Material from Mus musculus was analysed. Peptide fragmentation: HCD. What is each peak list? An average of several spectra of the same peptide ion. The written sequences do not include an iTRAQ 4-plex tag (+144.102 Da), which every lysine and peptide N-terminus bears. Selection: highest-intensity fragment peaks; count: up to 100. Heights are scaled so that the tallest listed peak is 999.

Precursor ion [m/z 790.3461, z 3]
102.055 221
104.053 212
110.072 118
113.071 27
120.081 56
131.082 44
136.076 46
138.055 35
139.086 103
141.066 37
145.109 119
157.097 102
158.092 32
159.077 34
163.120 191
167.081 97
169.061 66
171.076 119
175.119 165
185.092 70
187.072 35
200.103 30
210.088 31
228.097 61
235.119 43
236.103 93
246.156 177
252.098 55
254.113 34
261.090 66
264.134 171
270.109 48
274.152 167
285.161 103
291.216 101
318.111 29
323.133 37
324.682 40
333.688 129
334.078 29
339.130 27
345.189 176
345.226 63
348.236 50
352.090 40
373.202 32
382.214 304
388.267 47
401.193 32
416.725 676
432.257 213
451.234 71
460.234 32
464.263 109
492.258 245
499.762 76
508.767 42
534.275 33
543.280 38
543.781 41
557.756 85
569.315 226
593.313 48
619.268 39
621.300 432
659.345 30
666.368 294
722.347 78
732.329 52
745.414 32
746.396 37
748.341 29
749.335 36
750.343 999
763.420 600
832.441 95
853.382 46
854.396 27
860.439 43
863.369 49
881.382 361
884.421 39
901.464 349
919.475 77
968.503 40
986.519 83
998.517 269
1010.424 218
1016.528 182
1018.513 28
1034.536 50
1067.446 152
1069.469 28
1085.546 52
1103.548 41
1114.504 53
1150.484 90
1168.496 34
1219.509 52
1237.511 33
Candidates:
1. EAFEEMEGTSPSS[Phospho]PPHSVAR, 98%
Modifications: phosphorylation on S13; Formula: C94[13C]3H150N26[15N]O38PS; Theoretical neutral mass: 2368.0164 Da; Backbone bonds with an ion: 17 of 19; From protein: Tensin-1 (Tns1, E9Q0S6); Organism: Mus musculus
Assigned peaks: 102.055 (E immonium), 104.053 (M immonium), 110.072 (H immonium), 120.081 (F immonium), 131.082 (internal GT-28), 141.066 (internal GT-18), 145.109 (cleaved tag), 157.097 (internal SP-28), 158.092 (y1-17), 159.077 (internal GT), 167.081 (internal SP-18), 169.061 (internal EG-18), 175.119 (y1), 185.092 (internal SP), 187.072 (internal EG), 235.119 (internal PH), 246.156 (y2), 261.090 (internal EM), 274.152 (b1), 285.161 (y5^2), 318.111 (internal MEG), 324.682 (y6-18^2), 333.688 (y6^2), 334.078 (internal PSS[Phospho]-18), 345.189 (b2), 345.226 (y3), 352.090 (internal PSS[Phospho]), 382.214 (y7^2), 416.725 (y8-98^2), 432.257 (y4), 464.263 (a3), 492.258 (b3), 508.767 (y10-98^2), 557.756 (y10^2), 569.315 (y5), 593.313 (a4), 621.300 (b4), 666.368 (y6), 722.347 (a5), 732.329 (b5-18), 745.414 (y7-18), 746.396 (y7-17), 750.343 (b5), 763.420 (y7), 832.441 (y8-98), 853.382 (a6), 854.396 (a6 M+1), 863.369 (b6-18), 881.382 (b6), 919.475 (y9-98), 1010.424 (b7), 1016.528 (y10-98), 1067.446 (b8), 1114.504 (y10), 1150.484 (b9-18), 1168.496 (b9), 1237.511 (b10-18)